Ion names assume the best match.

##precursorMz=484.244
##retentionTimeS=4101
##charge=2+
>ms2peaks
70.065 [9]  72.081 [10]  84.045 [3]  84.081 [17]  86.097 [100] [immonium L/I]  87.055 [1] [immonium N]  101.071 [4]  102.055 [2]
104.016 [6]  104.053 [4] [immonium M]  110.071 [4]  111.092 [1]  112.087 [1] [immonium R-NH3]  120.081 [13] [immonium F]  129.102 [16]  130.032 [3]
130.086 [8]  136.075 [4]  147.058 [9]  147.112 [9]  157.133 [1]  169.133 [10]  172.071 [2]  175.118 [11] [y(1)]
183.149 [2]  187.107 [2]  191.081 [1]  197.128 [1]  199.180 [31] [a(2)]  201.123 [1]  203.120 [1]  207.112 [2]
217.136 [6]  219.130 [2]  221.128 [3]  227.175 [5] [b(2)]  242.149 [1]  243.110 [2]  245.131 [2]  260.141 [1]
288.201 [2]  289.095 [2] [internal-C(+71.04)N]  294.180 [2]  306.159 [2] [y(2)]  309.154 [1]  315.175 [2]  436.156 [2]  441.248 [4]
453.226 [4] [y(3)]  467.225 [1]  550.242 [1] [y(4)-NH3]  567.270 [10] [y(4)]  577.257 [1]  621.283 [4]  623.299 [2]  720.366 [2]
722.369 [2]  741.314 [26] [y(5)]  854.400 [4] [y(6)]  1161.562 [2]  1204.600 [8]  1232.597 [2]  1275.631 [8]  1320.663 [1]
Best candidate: LLC(+71.04)NFMR
Match confidence: secure, 99%
Calculated monoisotopic mass: 966.4779 Da; Intensity explained: 53%; Organism: Homo sapiens; Residues whose order the peaks leave open: none

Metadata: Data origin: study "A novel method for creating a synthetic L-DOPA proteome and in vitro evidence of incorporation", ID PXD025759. This sample is of Homo sapiens origin. Recorded for this sample: strain: SH-SY5Y; material: cell lysate tryptic digest (pooled, untreated cells); treatment: none (unconverted control digest); dose: none. Cleavage enzyme: trypsin. Data were collected on Q Exactive.